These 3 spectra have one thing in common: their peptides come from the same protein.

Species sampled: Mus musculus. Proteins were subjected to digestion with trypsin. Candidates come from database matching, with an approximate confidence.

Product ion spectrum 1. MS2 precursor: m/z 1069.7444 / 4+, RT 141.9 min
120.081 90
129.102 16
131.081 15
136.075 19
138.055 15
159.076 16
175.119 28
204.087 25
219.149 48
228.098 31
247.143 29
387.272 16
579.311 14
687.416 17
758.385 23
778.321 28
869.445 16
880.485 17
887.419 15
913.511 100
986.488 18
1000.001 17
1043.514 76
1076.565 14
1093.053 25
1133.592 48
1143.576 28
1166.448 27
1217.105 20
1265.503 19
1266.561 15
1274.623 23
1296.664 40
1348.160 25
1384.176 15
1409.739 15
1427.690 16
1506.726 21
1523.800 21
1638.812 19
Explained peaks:
175.119: y1 +R
387.272: y3 +VL
687.416: y6 +GKD
913.511: y8 +PE
1076.565: y9 +Y
1133.592: y10 +G
1296.664: y11 +Y
1409.739: y12 +L
1523.800: y13 +N
1638.812: y14 +D
869.445: y15^2 +V
1000.001: y17^2 +NF
1043.514: y18^2 +S
1093.053: y19^2 +V
1143.576: y20^2 +T
1217.105: y21^2 +F
1274.623: y22^2 +D
1348.160: y23^2 +F
247.143: b2 +FV
778.321: b7
1166.448: b11
1265.503: b12 +V
219.149: a2
131.081: int. SA-CO
159.076: int. SA
120.081: immonium F
136.075: immonium Y
Best hit: FVEDSAESEDGVSASAFDFTVSNFVDNLYGYPEGKDVLR
Est. probability: 99%

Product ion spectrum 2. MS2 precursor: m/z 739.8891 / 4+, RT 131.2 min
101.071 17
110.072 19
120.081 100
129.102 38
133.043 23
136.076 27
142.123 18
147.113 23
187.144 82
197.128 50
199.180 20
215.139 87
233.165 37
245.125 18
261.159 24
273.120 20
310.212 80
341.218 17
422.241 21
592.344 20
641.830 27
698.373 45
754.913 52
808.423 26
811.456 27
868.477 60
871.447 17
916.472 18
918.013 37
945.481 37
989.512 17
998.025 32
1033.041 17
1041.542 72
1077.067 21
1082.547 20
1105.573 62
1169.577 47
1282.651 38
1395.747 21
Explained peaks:
147.113: y1 +K
422.241: y3 +FQ
592.344: y5 +GL
808.423: y7 +SE
945.481: y8 +H
1082.547: y9 +H
1169.577: y10 +S
1282.651: y11 +L
641.830: y11^2
1395.747: y12 +I
698.373: y12^2
754.913: y13^2 +L
811.456: y14^2 +L
868.477: y15^2 +N
918.013: y16^2 +V
998.025: y17^2 +C[Carbamidomethyl]
1041.542: y18^2 +S
1077.067: y19^2 +A
1105.573: y20^2 +G
215.139: b2 +IT
129.102: y1-H2O
989.512: y17-NH3^2
1033.041: y18-NH3^2
197.128: b2-H2O
310.212: b3-H2O
187.144: a2
233.165: int. IF-CO
261.159: int. IF
273.120: int. GSGA
341.218: int. NLL
101.071: immonium Q
110.072: immonium H
120.081: immonium F
133.043: immonium C(cam)
Best hit: ITIFGSGAGASC[Carbamidomethyl]VNLLILSHHSEGLFQK
Est. probability: 99%

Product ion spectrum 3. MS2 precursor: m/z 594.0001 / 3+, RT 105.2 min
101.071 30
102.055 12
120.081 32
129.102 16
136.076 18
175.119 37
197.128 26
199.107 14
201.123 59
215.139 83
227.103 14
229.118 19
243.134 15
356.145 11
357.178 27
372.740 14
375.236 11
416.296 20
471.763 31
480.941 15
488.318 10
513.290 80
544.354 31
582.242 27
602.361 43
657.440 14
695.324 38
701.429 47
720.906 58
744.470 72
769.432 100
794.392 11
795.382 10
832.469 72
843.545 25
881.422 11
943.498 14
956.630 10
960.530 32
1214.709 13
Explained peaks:
175.119: y1 +R
416.296: y3 +LK
544.354: y4 +Q
657.440: y5 +L
744.470: y6 +S
372.740: y6^2
843.545: y7 +V
956.630: y8 +L
1214.709: y10 +EE
720.906: y12^2 +PE
480.941: y12^3
769.432: y13^2 +P
513.290: y13^3
243.134: b2 +EL
695.324: b6
102.055: a1
215.139: a2
199.107: int. PE-CO
201.123: int. SL
227.103: int. PE
356.145: int. PEE
582.242: int. PPEEE
101.071: immonium Q
Best hit: ELPPEEELVSLQLKR
Est. probability: 99%
Likely co-fragmented peptide: DLQMVNISLR, 2+, precursor 594.82. Ions: b2 229.118, b3 357.178, y3 375.236, y4 488.318, y5 602.361, y6 701.429, y7 832.469, y8 960.530

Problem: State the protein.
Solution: Neuroligin-2 (Nlgn2, Q69ZK9).

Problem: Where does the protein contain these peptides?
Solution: ITIFGSGAGASCVNLLILSHHSEGLFQK (259-286), FVEDSAESEDGVSASAFDFTVSNFVDNLYGYPEGKDVLR (390-428), ELPPEEELVSLQLKR (736-750).

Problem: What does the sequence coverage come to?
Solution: 82 of 836 amino acid residues (10%).